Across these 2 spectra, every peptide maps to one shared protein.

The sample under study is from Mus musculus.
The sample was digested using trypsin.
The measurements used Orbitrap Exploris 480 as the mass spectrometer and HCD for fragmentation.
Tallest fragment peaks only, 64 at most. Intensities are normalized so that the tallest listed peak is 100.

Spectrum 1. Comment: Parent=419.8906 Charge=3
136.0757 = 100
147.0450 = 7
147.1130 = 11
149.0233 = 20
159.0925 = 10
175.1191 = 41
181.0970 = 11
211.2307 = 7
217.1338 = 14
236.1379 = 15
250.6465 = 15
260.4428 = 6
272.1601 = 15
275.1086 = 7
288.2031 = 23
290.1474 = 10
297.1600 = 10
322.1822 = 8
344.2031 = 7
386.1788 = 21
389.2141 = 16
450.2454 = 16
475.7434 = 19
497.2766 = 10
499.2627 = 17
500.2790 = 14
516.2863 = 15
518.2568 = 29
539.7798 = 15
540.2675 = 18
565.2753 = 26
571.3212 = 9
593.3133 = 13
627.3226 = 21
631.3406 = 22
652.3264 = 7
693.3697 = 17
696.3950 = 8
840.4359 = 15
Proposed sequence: NRDLQLEVDR
How sure: 99%
Other candidates: n/a
Ion assignments: 175.1191 [y1]; 518.2568 [y4]; 631.3406 [y5]; 627.3226 [b5]; 386.1788 [b3]; 499.2627 [b4]; 389.2141 [y3]; 290.1474 [y2]
Further peaks fit a co-eluting peptide: YQQFKDFQR [z=3] - 450.2454 [y3]; 565.2753 [y4]; 693.3697 [y5]; 840.4359 [y6]

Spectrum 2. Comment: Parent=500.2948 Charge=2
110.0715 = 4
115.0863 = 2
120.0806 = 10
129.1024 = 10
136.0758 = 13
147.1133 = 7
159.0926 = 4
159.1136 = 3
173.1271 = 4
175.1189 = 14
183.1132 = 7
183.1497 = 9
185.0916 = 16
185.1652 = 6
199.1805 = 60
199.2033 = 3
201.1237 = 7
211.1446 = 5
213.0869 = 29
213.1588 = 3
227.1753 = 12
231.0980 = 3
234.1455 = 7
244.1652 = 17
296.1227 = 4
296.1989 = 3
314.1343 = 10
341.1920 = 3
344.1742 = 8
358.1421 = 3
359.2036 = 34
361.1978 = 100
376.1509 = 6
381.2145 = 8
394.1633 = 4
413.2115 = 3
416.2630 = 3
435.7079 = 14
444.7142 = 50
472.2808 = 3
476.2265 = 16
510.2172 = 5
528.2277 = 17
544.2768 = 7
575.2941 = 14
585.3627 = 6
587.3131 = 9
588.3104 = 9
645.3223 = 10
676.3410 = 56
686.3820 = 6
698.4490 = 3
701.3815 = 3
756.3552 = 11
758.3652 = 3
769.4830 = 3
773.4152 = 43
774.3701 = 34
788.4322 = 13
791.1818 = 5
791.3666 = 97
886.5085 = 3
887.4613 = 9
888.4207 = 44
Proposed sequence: LISVIDPSR
How sure: 99%
Other candidates: n/a
Ion assignments: 199.1805 [a2]; 773.4152 [y7]; 359.2036 [y3]; 175.1189 [y1]; 227.1753 [b2]; 587.3131 [y5]; 686.3820 [y6]; 296.1989 [b3-H2O]; 341.1920 [y3-H2O]
Further peaks fit a co-eluting peptide: LIETYFSK [z=2] - 147.1133 [y1]; 234.1455 [y2]; 381.2145 [y3]; 544.2768 [y4]; 645.3223 [y5]; 774.3701 [y6]

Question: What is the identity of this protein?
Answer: Caspase recruitment domain-containing protein 9 (Card9, A2AIV8).

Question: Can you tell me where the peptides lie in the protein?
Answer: LISVIDPSR (21-29), NRDLQLEVDR (203-212).

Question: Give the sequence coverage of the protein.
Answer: 19 of the 536 residues, or 4%.